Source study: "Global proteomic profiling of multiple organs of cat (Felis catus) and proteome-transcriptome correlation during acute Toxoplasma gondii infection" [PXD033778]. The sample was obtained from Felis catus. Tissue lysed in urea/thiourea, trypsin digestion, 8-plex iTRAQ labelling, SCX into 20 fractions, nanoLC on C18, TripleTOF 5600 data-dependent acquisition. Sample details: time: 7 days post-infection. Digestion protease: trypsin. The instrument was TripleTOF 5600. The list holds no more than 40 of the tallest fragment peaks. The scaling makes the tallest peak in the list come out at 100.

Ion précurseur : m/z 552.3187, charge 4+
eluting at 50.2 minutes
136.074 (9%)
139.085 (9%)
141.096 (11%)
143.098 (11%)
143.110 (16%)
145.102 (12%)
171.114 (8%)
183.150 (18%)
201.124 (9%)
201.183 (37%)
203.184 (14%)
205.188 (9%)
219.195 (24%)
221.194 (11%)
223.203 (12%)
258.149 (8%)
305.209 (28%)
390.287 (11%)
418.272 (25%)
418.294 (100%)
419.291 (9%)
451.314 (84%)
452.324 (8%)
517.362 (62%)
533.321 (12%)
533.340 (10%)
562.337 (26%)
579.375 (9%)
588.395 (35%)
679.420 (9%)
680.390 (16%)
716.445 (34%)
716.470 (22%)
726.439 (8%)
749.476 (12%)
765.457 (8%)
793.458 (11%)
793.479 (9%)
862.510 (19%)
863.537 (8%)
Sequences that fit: {"[iTRAQ8plex]-LVAQFTTSLTNFQK[iTRAQ8plex]": 0.99}
Formula: C87[13C]14H164N24[15N]2O28
Calculated mass: 2205.2619 Da
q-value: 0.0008
Protein: Syntaxin-7 (STX7, A0ABI7XL53)
Taxon: Felis catus
Neutral mass: 2205.246 Da
Residues whose order the peaks leave open: T6-N11
Annotation:
y1: 451.31
y2: 579.38
y3: 726.44
b1: 418.29
b2: 517.36
b3: 588.40
b4: 716.47
b5: 863.54
y2-NH3: 562.34
internal VA: 171.11
internal SL: 201.12
intact tag: 305.21